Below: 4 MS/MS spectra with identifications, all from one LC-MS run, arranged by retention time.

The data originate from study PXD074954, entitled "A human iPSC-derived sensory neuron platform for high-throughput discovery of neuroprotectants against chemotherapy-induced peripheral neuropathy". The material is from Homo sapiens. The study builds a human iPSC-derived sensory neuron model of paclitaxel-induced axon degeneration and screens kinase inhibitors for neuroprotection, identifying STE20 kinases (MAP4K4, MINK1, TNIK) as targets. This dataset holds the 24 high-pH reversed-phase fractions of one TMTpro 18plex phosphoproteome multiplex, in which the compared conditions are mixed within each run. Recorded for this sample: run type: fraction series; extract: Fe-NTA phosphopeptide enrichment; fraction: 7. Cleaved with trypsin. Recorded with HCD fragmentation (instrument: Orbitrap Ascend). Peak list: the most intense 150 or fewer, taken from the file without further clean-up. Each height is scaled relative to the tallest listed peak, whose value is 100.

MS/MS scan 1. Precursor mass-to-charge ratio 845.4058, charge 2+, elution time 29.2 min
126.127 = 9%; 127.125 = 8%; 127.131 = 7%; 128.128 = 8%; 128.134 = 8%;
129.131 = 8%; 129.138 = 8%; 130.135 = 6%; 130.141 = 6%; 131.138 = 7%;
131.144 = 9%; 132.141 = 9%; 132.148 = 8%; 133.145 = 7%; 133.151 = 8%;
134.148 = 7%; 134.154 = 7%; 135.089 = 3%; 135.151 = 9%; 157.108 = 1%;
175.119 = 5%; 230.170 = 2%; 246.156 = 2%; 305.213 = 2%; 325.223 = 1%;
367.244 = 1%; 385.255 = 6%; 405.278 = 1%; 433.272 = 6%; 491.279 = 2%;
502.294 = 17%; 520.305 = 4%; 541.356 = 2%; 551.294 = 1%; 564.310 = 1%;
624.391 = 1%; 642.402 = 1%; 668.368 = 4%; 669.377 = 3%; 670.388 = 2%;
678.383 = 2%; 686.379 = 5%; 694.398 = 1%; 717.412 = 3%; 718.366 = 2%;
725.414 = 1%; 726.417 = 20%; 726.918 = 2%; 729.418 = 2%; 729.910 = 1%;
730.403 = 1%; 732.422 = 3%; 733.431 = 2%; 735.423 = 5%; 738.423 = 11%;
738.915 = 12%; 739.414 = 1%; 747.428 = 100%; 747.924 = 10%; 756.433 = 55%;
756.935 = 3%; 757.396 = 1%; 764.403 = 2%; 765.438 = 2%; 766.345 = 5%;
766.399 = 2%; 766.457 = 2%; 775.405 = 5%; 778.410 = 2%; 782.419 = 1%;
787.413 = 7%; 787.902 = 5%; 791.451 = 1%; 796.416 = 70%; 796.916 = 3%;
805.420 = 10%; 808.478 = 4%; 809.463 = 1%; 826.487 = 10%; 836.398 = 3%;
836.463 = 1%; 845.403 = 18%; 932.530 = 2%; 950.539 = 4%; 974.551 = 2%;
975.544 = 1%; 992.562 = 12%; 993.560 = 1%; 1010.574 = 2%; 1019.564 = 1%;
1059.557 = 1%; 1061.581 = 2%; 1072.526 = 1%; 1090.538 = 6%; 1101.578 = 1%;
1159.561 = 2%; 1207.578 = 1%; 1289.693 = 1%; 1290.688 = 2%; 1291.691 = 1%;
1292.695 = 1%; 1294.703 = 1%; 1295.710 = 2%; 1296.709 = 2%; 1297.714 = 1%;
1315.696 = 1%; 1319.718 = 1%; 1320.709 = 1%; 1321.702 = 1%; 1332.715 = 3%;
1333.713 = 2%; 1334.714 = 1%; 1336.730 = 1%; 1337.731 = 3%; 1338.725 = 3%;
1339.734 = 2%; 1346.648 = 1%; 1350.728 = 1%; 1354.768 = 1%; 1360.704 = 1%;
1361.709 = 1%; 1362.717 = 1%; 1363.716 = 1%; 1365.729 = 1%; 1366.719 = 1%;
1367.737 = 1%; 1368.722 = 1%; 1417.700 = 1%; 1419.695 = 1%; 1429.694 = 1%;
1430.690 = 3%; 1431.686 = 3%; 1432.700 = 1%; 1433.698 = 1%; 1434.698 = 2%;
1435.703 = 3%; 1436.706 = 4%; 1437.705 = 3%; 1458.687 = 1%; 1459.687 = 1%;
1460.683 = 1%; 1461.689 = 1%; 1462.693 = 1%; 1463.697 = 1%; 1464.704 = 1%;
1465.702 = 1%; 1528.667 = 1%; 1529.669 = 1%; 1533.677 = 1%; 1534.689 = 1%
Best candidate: (tmtpro)-QS(ph)PS(ph)PSTRPIR (prob. 95%)
Fragment matches:
126.127 tag reporter
127.125 tag reporter
127.131 tag reporter
128.128 tag reporter
128.134 tag reporter
129.131 tag reporter
129.138 tag reporter
130.135 tag reporter
130.141 tag reporter
131.138 tag reporter
131.144 tag reporter
132.141 tag reporter
132.148 tag reporter
133.145 tag reporter
133.151 tag reporter
134.148 tag reporter
134.154 tag reporter
135.151 tag reporter
157.108 y1-H2O
175.119 y1
305.213 intact tag
367.244 y3-H2O
385.255 y3
405.278 a1
433.272 b1
502.294 b2-H3PO4
541.356 y4
624.391 y5-H2O
642.402 y5
766.345 b4-H3PO4
796.416 p-H3PO4 2+
796.916 p-H3PO4 2+ 13C
808.478 y7-H2O
809.463 y7-NH3
826.487 y7
836.398 p-H2O 2+
845.403 p 2+
992.562 y9-H3PO4
993.560 y9-H3PO4 13C
1072.526 y9-H2O
1090.538 y9
1159.561 y10-H3PO4
1207.578 b8-H3PO4
1417.700 b10-H3PO4

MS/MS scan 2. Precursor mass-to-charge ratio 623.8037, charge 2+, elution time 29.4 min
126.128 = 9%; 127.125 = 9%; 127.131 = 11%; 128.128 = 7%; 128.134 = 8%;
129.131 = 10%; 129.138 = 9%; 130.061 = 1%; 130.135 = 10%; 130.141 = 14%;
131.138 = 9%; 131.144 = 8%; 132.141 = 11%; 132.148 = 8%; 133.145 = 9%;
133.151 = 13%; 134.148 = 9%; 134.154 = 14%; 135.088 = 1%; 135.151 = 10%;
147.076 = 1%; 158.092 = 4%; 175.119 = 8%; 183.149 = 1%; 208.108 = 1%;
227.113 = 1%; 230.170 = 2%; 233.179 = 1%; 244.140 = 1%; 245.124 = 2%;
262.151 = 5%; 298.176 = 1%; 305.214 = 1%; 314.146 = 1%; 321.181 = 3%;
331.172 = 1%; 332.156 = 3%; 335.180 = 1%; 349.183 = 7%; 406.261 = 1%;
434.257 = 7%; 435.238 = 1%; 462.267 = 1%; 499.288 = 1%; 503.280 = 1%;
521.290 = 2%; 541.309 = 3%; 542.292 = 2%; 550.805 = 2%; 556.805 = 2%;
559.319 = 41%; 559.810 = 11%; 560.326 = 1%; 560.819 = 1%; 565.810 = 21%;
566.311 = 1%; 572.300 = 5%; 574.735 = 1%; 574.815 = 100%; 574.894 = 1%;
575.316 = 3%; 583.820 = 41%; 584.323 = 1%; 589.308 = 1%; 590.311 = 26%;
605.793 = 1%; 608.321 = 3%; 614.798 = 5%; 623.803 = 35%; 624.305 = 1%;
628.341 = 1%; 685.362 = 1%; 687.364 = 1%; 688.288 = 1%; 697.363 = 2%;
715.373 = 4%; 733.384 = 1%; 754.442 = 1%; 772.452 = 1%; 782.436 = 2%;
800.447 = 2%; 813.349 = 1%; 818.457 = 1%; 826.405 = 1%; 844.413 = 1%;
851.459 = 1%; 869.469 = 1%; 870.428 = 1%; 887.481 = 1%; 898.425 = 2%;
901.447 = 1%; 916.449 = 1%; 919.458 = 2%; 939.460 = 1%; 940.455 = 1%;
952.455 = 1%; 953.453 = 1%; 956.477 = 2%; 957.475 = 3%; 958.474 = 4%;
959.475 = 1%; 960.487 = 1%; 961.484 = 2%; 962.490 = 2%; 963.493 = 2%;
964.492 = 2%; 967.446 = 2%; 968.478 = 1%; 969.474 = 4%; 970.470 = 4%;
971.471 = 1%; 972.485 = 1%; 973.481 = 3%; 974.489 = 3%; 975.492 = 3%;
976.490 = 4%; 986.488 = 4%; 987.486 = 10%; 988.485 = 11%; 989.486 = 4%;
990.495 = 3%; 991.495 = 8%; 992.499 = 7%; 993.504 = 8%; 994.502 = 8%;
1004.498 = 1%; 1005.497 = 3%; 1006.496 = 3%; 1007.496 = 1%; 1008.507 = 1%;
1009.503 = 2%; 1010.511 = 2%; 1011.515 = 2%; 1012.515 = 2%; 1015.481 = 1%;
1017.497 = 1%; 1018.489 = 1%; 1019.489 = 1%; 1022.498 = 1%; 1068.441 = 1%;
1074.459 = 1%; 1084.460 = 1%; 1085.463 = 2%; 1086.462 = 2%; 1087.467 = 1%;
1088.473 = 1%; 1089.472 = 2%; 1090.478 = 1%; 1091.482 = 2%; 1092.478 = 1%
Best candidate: (tmtpro)-ESS(ph)PLSSR (prob. 99%)
Fragment matches:
126.128 tag reporter
127.125 tag reporter
127.131 tag reporter
128.128 tag reporter
128.134 tag reporter
129.131 tag reporter
129.138 tag reporter
130.135 tag reporter
130.141 tag reporter
131.138 tag reporter
131.144 tag reporter
132.141 tag reporter
132.148 tag reporter
133.145 tag reporter
133.151 tag reporter
134.148 tag reporter
134.154 tag reporter
135.151 tag reporter
158.092 y1-NH3
175.119 y1
244.140 y2-H2O
245.124 y2-NH3
262.151 y2
298.176 internal PLS
305.214 intact tag
331.172 y3-H2O
332.156 y3-NH3
349.183 y3
406.261 a1
434.257 b1
462.267 y4
503.280 b2-H2O
521.290 b2
541.309 y5-H2O
542.292 y5-NH3
559.319 y5
560.326 y5 13C
574.815 p-H3PO4 2+
575.316 p-H3PO4 2+ 13C
590.311 b3-H3PO4
614.798 p-H2O 2+
623.803 p 2+
624.305 p 2+ 13C
628.341 y6-H3PO4
687.364 b4-H3PO4
688.288 b3
715.373 y7-H3PO4
800.447 b5-H3PO4
813.349 y7
870.428 a5
887.481 b6-H3PO4
898.425 b5
967.446 b6-H2O

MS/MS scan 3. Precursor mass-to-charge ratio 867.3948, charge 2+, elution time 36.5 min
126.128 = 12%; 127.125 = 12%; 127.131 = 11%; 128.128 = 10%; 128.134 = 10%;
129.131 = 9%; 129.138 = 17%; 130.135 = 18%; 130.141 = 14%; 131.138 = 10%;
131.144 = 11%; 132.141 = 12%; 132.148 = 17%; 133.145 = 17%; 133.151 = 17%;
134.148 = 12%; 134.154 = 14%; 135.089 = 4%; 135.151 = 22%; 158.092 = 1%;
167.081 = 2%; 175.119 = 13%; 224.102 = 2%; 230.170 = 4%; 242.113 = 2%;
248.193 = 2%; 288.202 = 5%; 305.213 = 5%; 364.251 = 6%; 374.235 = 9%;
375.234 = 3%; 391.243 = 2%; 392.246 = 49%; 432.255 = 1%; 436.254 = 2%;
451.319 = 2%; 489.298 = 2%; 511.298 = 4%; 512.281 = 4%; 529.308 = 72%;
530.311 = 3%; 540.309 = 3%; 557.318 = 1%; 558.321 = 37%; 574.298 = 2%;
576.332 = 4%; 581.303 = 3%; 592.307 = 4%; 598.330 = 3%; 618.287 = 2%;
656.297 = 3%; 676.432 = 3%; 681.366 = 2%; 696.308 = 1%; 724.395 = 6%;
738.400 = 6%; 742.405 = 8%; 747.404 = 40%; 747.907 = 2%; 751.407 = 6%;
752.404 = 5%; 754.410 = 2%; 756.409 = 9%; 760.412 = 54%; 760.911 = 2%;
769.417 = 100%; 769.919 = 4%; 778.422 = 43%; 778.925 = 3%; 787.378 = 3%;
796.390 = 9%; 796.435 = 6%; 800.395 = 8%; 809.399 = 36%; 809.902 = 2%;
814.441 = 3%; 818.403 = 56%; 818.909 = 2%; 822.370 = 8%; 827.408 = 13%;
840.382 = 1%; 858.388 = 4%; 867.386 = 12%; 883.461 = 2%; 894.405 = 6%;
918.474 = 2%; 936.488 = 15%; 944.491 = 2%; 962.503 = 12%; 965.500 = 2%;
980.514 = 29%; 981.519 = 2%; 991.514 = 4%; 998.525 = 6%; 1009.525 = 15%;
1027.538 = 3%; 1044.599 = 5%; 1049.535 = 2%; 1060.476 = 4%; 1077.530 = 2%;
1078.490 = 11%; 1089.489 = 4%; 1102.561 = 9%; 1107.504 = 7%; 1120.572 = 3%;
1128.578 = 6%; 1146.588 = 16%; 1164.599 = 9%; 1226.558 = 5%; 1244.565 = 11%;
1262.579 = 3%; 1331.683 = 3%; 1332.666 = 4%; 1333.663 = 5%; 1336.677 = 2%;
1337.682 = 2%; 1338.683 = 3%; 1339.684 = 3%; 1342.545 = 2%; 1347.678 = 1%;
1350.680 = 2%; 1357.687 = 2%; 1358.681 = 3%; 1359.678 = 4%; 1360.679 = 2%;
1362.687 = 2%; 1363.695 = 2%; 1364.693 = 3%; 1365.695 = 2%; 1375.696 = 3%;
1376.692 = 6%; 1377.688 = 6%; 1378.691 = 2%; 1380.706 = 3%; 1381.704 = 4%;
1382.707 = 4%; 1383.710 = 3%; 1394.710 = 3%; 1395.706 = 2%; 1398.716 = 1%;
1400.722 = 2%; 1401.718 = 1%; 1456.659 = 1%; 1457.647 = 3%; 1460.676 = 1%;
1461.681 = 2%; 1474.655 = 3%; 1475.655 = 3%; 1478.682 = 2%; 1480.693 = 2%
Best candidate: (tmtpro)-SPS(ph)PSPTS(ph)PGSLR (prob. 95%)
Fragment matches:
126.128 tag reporter
127.125 tag reporter
127.131 tag reporter
128.128 tag reporter
128.134 tag reporter
129.131 tag reporter
129.138 tag reporter
130.135 tag reporter
130.141 tag reporter
131.138 tag reporter
131.144 tag reporter
132.141 tag reporter
132.148 tag reporter
133.145 tag reporter
133.151 tag reporter
134.148 tag reporter
134.154 tag reporter
135.151 tag reporter
158.092 y1-NH3
175.119 y1
224.102 internal PGS-H2O
242.113 internal PGS
288.202 y2
305.213 intact tag
364.251 a1
375.234 y3
392.246 b1
432.255 y4
489.298 b2
511.298 y5-H2O
512.281 y5-NH3
529.308 y5
530.311 y5 13C
558.321 b3-H3PO4
598.330 y6-H3PO4
656.297 b3
696.308 y6
742.405 b5-H3PO4
796.435 y8-H3PO4
818.403 p-H3PO4 2+
818.909 p-H3PO4 2+ 13C
822.370 b5-H2O
840.382 b5
858.388 p-H2O 2+
883.461 y9-H3PO4
894.405 y8
980.514 y10-H3PO4
981.519 y10-H3PO4 13C
1060.476 y10-H2O
1078.490 y10
1107.504 b8-H3PO4
1244.565 y12-H3PO4
1342.545 y12
1461.681 b12-H3PO4

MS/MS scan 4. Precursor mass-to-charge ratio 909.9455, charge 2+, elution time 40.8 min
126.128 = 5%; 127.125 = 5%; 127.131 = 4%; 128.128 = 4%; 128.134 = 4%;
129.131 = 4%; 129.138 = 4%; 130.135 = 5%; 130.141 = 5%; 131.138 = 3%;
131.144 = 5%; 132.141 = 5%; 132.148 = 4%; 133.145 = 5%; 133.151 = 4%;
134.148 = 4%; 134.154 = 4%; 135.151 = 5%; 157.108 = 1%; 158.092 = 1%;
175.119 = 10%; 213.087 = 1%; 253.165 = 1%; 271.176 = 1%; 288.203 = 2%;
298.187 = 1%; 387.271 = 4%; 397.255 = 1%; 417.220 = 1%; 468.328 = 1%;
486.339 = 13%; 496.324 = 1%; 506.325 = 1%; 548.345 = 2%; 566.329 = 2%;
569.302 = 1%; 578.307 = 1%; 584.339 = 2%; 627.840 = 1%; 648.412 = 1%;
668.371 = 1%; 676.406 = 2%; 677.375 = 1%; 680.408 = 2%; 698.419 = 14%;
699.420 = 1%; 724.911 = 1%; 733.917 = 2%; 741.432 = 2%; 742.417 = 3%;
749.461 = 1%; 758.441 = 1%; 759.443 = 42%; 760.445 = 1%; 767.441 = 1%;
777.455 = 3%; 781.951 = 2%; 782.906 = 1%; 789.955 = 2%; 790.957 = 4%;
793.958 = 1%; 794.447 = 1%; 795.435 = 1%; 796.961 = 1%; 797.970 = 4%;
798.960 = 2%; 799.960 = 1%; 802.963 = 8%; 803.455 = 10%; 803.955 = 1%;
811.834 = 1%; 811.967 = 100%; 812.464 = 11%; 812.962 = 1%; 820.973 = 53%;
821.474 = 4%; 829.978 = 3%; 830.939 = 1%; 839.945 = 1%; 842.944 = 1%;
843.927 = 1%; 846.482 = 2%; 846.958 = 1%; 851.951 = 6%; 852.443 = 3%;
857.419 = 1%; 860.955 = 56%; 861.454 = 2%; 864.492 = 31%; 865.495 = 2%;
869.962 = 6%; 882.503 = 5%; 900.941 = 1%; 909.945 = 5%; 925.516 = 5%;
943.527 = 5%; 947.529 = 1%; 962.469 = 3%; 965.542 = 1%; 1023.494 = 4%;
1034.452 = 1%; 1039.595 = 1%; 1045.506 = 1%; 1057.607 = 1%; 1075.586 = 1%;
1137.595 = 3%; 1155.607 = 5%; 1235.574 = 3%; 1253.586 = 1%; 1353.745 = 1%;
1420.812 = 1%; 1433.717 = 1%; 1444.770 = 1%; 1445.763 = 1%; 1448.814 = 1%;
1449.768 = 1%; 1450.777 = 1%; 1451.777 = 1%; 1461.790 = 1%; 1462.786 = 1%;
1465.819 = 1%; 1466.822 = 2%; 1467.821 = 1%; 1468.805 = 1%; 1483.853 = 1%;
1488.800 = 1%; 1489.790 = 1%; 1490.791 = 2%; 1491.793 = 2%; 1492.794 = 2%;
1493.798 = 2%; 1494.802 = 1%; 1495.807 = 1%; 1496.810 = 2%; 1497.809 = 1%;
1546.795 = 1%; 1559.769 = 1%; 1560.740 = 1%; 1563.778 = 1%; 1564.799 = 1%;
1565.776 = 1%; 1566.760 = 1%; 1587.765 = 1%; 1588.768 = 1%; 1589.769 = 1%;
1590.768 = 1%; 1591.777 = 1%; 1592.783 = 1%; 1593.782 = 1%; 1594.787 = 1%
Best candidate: (tmtpro)-SRQT(ph)PS(ph)PDVVLR (prob. 99%)
Fragment matches:
126.128 tag reporter
127.125 tag reporter
127.131 tag reporter
128.128 tag reporter
128.134 tag reporter
129.131 tag reporter
129.138 tag reporter
130.135 tag reporter
130.141 tag reporter
131.138 tag reporter
131.144 tag reporter
132.141 tag reporter
132.148 tag reporter
133.145 tag reporter
133.151 tag reporter
134.148 tag reporter
134.154 tag reporter
135.151 tag reporter
157.108 y1-H2O
158.092 y1-NH3
175.119 y1
213.087 internal PD
271.176 y2-NH3
288.203 y2
387.271 y3
468.328 y4-H2O
486.339 y4
548.345 b2
584.339 y5-NH3
648.412 a3
676.406 b3
680.408 y6-H2O
698.419 y6
699.420 y6 13C
759.443 b4-H3PO4
760.445 b4-H3PO4 13C
767.441 y7-H3PO4
857.419 b4
860.955 p-H3PO4 2+
861.454 p-H3PO4 2+ 13C
864.492 y8-H3PO4
865.495 y8-H3PO4 13C
900.941 p-H2O 2+
909.945 p 2+
962.469 y8
1023.494 b6-H3PO4
1045.506 y9-H3PO4
1235.574 b8-H3PO4
1433.717 b10-H3PO4
1546.795 b11-H3PO4